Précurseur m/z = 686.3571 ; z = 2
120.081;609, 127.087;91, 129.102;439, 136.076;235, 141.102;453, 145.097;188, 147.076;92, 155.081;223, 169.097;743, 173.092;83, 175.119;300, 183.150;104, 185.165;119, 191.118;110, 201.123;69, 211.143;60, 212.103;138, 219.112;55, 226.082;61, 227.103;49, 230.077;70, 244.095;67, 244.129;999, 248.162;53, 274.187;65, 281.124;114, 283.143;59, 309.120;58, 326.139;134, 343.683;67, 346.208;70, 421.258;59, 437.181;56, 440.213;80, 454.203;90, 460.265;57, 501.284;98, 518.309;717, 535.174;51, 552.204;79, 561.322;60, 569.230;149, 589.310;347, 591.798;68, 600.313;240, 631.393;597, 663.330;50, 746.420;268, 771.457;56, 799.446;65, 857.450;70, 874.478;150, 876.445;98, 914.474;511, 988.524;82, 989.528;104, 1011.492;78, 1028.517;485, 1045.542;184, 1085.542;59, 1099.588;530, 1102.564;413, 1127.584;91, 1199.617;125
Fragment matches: y1 175.119 | y2 274.187 | y3 421.258 | y4 518.309 | y5 631.393 | y6 746.420 | y7 874.478 | y8 988.524 | y9 1045.542 | y10 1102.564 | y11 1199.617 | y11++ 600.313 | b2 173.092 | y4-NH3 501.284 | y7-NH3 857.450 | y9-NH3 1028.517 | y10-NH3 1085.542 | y11-NH3++ 591.798 | b2-H2O 155.081 | a2 145.097 | internal AP-CO 141.102 | internal AP 169.097 | internal LP-CO 183.150 | internal LP 211.143 | internal PGG 212.103 | internal QD 244.095 | internal APGG 283.143 | internal PGGNQ 454.203 | internal PGGNQD 569.230 | imm F 120.081
Plausible peptides: {"TAPGGNQDLPFVR": "99%"}
Mass error: +3.9 ppm | Intensity explained: 57% | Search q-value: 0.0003 | Neutral mass: 1370.700 Da | Residues the ladder does not order: T1-A2

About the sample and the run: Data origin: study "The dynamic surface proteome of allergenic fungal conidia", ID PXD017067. Sample details: organism: Alternaria alternata; material: resting conidia. The protease here was trypsin. Spectra were acquired on Q Exactive.